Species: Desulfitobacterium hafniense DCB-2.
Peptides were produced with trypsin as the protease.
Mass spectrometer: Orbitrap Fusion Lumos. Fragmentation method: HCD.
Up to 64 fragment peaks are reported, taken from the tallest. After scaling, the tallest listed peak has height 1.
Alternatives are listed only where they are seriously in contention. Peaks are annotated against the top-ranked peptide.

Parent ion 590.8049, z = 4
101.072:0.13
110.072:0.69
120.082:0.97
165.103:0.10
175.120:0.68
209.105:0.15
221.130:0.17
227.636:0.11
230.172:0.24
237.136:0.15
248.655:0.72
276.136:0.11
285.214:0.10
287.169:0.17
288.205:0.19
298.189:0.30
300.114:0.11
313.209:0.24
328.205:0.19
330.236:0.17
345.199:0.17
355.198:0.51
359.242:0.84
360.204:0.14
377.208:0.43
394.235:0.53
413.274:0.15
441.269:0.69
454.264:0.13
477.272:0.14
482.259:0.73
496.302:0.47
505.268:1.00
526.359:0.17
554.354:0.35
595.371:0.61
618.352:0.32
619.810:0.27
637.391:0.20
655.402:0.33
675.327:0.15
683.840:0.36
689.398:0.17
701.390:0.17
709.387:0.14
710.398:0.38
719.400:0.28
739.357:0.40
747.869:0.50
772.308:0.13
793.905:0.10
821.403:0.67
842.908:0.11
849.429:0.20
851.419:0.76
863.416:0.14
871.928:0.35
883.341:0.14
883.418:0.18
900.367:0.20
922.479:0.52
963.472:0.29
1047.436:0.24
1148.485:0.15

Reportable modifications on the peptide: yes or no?
Yes, the following: a TMT 6/10/11-plex tag on the N-terminus, oxidation on M1 and carbamidomethylation on C8.

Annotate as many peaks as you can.
imm Q = 101.072, imm H = 110.072, imm F = 120.082, y1 = 175.120, internal HA = 209.105, whole tag = 230.172, internal VH = 237.136, y4++ = 248.655, internal FQ = 276.136, y2 = 288.205, y5++ = 298.189, y3 = 359.242, b1 = 377.208, b2-CH4SO = 441.269, a2 = 477.272, y4 = 496.302, b2 = 505.268, b3-CH4SO = 554.354, y5 = 595.371, b3 = 618.352, y10++ = 619.810, b4-CH4SO = 655.402, y11-NH3++ = 675.327, y11++ = 683.840, b4-H2O = 701.390, y6 = 710.398, b4 = 719.400, y12-NH3++ = 739.357, y12++ = 747.869, y13++ = 821.403, y14-NH3++ = 863.416, y14++ = 871.928, b12++ = 883.418, y8 = 922.479

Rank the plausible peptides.
[TMT6plex]-M[Oxidation]QLTFQQC[Carbamidomethyl]RPDDVHALR [secure]

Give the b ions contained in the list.
b1, b2, b3, b4 and b12.